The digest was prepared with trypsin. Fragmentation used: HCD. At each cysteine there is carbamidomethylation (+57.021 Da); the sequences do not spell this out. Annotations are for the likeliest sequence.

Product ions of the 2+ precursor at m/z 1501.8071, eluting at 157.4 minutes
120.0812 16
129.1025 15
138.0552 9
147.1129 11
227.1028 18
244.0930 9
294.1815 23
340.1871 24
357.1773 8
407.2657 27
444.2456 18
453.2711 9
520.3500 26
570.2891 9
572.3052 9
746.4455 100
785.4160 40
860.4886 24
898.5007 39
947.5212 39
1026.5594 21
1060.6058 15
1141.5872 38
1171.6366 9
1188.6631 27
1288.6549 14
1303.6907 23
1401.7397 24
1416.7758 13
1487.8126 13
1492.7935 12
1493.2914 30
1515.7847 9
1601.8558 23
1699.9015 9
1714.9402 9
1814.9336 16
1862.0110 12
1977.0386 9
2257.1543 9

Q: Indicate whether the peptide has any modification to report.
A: No, there is none to report.

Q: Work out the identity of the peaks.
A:
147.1129	y1 +K
294.1815	y2 +F
407.2657	y3 +L
520.3500	y4 +L
746.4455	y6 +PE
860.4886	y7 +N
947.5212	y8 +S
1060.6058	y9 +L
1188.6631	y10 +Q
1303.6907	y11 +D
1416.7758	y12 +L
1487.8126	y13 +A
1601.8558	y14 +N
1714.9402	y15 +I
1862.0110	y16 +F
1977.0386	y17 +D
444.2456	b4
572.3052	b5 +Q
785.4160	b8 +GGV
898.5007	b9 +I
1026.5594	b10 +Q
1141.5872	b11 +D
1288.6549	b12 +F
1401.7397	b13 +I
1515.7847	b14 +N
1699.9015	b16 +AL
1814.9336	b17 +D
2257.1543	b21
129.1025	y1-H2O
1171.6366	y10-NH3
1492.7935	precursor-H2O(2+)
1493.2914	precursor-NH3(2+)
227.1028	internal-PE
244.0930	internal-DQ
340.1871	internal-PEL
357.1773	internal-LDQ
453.2711	internal-PELL
120.0812	immonium F

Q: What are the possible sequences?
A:
- SKLDQGGVIQDFINALDQLSNPELLFK | 0.99

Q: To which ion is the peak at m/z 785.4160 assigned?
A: The identity of the m/z 785.4160 peak is b8: the first 8 residues (SKLDQGGV), charge 1+.

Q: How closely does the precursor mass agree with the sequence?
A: A theoretical m/z of 1501.7953 puts the error at +7.9 ppm.

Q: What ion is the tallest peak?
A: Peak at m/z 746.4455, assigned y6: the last 6 residues (PELLFK), charge 1+.